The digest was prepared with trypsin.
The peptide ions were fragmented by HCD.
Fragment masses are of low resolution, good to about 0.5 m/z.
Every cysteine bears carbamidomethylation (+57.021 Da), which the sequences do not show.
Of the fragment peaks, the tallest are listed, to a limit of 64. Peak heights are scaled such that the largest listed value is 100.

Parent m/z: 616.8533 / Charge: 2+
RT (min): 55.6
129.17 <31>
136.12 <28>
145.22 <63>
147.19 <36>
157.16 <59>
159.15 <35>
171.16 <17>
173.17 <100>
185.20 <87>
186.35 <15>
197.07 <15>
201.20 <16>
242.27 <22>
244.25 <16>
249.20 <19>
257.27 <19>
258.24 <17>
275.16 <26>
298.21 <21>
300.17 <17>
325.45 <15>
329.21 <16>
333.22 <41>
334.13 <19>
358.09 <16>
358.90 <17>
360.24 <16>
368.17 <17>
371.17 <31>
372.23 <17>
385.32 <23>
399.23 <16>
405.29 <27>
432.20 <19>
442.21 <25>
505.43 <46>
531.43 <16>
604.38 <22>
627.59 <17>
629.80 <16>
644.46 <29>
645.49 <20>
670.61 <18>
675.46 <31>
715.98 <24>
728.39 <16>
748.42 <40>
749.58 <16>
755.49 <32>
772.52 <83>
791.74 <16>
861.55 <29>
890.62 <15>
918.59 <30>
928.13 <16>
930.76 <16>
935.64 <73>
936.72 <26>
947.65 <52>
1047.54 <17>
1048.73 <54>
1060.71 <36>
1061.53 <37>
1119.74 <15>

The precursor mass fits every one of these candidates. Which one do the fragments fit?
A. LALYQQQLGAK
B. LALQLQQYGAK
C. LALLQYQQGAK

LALYQQQLGAK, option A. b and y ions with a match: 10 for A, 7 for B and 8 for C.

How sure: high
Fragment matches: 129.17 [y1-H2O], 136.12 [Imm-Y], 147.19 [y1], 157.16 [a2], 185.20 [b2], 201.20 [y2-NH3], 257.27 [y3-H2O], 275.16 [y3], 298.21 [b3], 644.46 [y6], 772.52 [y7], 935.64 [y8], 936.72 [y8 isotope], 1048.73 [y9], 1119.74 [y10]